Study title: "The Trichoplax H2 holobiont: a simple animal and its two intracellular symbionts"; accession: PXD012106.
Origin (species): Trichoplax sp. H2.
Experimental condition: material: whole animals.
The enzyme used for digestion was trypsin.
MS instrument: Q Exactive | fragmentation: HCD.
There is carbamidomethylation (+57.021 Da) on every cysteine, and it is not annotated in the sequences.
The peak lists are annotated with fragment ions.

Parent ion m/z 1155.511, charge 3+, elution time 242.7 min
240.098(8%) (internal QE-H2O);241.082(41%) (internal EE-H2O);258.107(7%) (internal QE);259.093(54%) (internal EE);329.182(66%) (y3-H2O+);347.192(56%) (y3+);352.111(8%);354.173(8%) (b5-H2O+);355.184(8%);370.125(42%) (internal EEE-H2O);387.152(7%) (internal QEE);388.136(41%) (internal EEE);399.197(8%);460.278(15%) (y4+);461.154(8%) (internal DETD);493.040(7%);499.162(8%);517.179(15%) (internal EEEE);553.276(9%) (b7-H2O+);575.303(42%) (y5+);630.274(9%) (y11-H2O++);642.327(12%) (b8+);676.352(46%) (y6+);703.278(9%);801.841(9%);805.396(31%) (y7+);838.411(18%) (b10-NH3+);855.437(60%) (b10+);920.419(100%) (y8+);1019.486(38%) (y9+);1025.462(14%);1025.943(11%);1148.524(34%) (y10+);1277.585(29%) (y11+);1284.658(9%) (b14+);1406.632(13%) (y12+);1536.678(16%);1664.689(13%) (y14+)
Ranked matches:
1) TAAAGQAANVSTIQEEEEEEEEEVDETDIEAK 90%
Modified residues: none | Calculated mass: 3463.5122 Da | Protein: NAC-A/B domain-containing protein (TRIADDRAFT_38286, B3S8H1) | Protein positions: 137-168